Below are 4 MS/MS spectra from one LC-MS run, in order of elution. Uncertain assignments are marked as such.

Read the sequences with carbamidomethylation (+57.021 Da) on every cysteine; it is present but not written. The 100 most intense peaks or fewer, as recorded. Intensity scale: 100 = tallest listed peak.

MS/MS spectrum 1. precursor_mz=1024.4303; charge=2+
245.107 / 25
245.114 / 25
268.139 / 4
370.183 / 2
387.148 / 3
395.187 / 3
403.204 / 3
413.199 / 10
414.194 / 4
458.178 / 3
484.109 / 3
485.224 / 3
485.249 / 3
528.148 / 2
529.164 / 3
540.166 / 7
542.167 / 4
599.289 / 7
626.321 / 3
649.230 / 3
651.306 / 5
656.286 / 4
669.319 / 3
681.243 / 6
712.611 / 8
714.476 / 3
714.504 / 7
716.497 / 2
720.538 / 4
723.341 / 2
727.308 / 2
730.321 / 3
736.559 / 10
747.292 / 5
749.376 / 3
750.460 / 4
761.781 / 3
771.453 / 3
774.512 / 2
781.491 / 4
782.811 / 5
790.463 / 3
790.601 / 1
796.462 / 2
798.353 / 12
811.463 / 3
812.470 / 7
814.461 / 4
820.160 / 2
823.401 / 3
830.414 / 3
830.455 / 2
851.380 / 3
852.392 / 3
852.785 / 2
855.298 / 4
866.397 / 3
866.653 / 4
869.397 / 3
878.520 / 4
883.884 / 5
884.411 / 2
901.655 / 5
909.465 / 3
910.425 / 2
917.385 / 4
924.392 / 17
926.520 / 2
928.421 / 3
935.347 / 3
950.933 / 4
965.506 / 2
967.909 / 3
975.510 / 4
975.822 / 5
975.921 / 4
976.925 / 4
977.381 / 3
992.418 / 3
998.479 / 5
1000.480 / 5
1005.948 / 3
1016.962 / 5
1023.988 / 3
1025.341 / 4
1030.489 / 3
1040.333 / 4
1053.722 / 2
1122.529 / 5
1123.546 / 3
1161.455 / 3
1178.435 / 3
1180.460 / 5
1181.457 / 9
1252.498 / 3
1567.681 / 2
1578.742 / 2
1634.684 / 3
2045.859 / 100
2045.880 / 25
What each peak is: no assignments
Putative peptide: no reliable match

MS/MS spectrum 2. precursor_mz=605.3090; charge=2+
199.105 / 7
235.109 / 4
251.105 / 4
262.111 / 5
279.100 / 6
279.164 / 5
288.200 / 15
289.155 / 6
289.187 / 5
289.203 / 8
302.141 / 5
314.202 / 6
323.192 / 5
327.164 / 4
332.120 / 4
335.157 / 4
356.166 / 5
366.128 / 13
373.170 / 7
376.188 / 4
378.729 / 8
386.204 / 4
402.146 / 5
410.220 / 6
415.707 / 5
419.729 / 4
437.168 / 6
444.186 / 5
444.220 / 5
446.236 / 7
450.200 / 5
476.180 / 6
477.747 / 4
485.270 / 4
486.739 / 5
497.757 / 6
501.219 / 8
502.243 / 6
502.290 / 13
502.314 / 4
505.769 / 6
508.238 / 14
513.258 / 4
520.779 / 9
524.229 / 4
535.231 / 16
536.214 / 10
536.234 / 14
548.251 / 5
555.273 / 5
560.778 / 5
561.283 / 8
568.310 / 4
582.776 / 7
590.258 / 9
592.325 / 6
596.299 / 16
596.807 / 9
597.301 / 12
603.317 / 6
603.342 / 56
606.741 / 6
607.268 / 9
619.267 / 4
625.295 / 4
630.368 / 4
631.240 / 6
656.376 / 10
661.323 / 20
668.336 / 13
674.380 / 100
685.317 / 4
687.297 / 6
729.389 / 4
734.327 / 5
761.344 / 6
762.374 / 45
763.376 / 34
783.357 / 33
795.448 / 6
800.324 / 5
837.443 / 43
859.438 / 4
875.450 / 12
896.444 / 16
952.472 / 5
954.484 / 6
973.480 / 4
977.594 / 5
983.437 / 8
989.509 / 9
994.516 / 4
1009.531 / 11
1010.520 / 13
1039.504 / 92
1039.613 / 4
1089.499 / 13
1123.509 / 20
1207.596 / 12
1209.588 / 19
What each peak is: y2 (288.20); b4 (373.17); y7-18^2 (410.22); parent-18^2 (596.30); y5 (603.34); b6 (607.27); y6 (674.38); y7 (837.44)
Putative peptide: DVTGYAESVLR, probability 40%

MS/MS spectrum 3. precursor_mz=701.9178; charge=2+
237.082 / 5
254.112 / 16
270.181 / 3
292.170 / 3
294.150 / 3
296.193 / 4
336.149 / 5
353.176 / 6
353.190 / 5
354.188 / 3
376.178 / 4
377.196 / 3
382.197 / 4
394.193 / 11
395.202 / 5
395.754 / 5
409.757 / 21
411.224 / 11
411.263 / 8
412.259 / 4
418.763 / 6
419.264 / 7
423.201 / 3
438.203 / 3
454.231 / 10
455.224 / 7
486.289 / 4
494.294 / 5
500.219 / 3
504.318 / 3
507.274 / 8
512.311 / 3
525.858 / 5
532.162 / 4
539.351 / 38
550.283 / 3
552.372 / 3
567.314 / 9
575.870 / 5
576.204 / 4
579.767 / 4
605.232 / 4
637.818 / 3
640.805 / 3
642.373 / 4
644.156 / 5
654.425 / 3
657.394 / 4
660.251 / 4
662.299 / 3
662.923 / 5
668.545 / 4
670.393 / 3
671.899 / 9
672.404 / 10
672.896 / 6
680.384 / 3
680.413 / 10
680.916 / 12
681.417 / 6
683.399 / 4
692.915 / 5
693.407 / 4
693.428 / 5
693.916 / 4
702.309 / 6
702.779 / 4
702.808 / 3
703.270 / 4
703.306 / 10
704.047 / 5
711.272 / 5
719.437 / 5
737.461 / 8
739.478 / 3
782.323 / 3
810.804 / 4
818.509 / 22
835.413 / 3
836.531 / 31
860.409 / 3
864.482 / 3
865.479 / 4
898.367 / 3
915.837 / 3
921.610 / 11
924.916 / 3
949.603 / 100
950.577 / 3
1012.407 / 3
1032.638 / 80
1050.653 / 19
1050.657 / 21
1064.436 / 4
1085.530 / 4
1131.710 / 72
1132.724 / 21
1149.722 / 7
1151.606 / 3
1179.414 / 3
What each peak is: no assignments
Putative peptide: none found

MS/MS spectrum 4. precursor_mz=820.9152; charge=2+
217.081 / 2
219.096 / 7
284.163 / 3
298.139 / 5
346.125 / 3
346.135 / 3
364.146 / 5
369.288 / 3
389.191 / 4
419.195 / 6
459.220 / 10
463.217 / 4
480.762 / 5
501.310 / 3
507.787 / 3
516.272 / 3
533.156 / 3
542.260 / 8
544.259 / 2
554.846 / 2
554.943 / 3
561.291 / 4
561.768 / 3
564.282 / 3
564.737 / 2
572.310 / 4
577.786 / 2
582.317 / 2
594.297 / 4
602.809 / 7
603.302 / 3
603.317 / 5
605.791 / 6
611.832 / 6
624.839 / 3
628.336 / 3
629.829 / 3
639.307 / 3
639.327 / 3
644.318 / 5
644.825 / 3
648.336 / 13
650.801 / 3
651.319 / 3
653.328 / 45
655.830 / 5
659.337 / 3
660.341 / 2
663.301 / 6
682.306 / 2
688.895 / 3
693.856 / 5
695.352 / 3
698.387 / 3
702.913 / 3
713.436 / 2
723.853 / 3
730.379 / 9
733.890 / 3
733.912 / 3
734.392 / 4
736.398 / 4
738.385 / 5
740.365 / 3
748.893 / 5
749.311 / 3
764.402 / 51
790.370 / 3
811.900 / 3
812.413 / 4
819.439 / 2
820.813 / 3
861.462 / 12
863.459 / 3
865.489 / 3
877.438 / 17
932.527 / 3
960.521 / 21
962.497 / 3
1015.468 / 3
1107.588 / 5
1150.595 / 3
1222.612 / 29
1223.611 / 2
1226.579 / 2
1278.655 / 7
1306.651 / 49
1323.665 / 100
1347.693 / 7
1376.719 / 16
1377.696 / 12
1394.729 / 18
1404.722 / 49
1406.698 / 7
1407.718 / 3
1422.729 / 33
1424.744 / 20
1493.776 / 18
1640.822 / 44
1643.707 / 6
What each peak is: no assignments
Putative peptide: no peptide assigned

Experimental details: This sample is of Caulobacter vibrioides NA1000 origin. Caulobacter vibrioides strains with mutated or truncated PcoB (outer membrane copper transporter) and PcoA were compared by proteomics of periplasmic/outer membrane fractions. The study asks how the PcoB N-terminal domain affects PcoA and PcoB abundance and stability. Experimental condition: strain: NA1000; medium: PYE. The sample was digested using trypsin. Note that the instrument was timsTOF Pro.